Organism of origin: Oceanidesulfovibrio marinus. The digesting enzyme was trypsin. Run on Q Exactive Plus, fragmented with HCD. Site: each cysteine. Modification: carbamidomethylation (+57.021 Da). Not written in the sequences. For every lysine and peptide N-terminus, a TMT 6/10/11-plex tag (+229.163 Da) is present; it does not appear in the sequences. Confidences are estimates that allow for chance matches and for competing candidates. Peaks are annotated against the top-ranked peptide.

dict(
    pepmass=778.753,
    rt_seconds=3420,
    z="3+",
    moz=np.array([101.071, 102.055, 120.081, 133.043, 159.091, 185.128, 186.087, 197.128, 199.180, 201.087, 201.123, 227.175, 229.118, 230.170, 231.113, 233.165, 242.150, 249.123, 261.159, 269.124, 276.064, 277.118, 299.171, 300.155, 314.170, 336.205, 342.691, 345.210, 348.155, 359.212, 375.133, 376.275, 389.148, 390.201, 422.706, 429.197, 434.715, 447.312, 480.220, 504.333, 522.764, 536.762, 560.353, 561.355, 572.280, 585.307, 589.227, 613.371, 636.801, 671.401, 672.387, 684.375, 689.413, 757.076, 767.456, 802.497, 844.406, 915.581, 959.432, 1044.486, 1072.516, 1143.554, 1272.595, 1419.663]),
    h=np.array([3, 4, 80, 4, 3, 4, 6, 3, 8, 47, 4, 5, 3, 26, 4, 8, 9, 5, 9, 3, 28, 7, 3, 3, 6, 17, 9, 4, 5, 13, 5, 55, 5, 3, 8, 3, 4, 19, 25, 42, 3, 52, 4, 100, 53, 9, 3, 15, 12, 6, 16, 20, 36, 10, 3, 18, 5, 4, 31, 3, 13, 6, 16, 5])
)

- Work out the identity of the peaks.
  y1 +K at 376.275; y2 +A at 447.312; y3 +G at 504.333; y4 +G at 561.355; y5 +Q at 689.413; y5++ at 345.210; y6 +I at 802.497; y7 +L at 915.581; b1 +E at 359.212; b3 +PE at 585.307; b4 +V at 684.375; b5 +C at 844.406; b6 +D at 959.432; b7 +L at 1072.516; b8 +A at 1143.554; b9 +E at 1272.595; b10 +F at 1419.663; y5-NH3 at 672.387; int LA at 185.128; int QG at 186.087; int LI-CO at 199.180; int AE at 201.087; int EV-CO at 201.123; int LI at 227.175; int EV at 229.118; int FL-CO at 233.165; int IQ at 242.150; int EF-CO at 249.123; int FL at 261.159; int CD at 276.064; int EF at 277.118; int IQG at 299.171; int DLA at 300.155; int LAE at 314.170; int AEF at 348.155; int VCD at 375.133; int EVC at 389.148; int EFL at 390.201; int DLAE at 429.197; imm(Q) at 101.071; imm(E) at 102.055; imm(F) at 120.081; imm(C(cam)) at 133.043; cleaved tag at 230.170

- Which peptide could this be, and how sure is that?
  1. EPEVCDLAEFLIQGGAK 0.99